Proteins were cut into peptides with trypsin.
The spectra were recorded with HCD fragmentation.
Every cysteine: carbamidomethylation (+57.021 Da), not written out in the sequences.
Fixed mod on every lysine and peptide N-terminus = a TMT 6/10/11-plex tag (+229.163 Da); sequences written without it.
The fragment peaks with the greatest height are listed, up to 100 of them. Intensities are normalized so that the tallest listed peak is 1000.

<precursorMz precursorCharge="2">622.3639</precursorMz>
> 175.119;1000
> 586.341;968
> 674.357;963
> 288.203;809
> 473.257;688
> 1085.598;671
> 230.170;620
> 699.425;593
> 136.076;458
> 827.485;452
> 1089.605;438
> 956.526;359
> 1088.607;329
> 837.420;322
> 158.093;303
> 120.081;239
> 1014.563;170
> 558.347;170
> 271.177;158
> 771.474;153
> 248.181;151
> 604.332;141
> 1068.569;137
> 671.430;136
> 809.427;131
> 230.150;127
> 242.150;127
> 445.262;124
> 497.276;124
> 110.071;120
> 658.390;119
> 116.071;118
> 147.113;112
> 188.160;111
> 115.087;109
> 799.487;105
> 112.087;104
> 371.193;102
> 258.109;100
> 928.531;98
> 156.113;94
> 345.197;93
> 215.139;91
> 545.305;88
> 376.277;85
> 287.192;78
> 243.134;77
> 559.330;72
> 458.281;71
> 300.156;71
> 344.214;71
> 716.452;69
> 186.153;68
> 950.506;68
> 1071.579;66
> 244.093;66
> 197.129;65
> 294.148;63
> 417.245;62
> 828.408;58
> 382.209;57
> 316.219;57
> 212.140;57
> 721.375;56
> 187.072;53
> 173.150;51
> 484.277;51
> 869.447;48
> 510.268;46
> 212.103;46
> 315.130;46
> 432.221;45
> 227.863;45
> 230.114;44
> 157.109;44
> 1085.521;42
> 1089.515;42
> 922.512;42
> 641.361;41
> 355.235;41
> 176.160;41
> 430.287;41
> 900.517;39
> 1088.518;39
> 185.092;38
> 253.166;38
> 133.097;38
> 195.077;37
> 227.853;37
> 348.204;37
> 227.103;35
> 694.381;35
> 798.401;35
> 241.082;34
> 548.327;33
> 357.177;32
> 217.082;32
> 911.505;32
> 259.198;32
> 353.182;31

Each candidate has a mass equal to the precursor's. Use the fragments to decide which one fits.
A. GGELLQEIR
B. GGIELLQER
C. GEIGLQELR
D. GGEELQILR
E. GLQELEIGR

A
Ion types: b and y; matched: 14 for A, 9 for B, 10 for C, 8 for D and 2 for E.

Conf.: high
What each peak is: 112.087 = imm R-NH3, 157.109 = y(1)-H2O, 158.093 = y(1)-NH3, 175.119 = y(1), 187.072 = int. GE, 215.139 = int. EL-CO, 230.114 = int. QE-CO, 230.170 = tag ion, 242.150 = int. LQ, 243.134 = int. EL, 258.109 = int. QE, 259.198 = a(1), 271.177 = y(2)-NH3, 287.192 = b(1), 288.203 = y(2), 300.156 = int. GEL, 316.219 = a(2), 344.214 = b(2), 353.182 = int. LQE-H2O, 355.235 = int. LLQ, 371.193 = int. LQE, 417.245 = y(3), 445.262 = a(3), 473.257 = b(3), 484.277 = int. ELLQ, 545.305 = y(4), 558.347 = a(4), 586.341 = b(4), 641.361 = y(5)-NH3, 658.390 = y(5), 671.430 = a(5), 699.425 = b(5), 771.474 = y(6), 799.487 = a(6), 827.485 = b(6), 900.517 = y(7), 928.531 = a(7), 956.526 = b(7)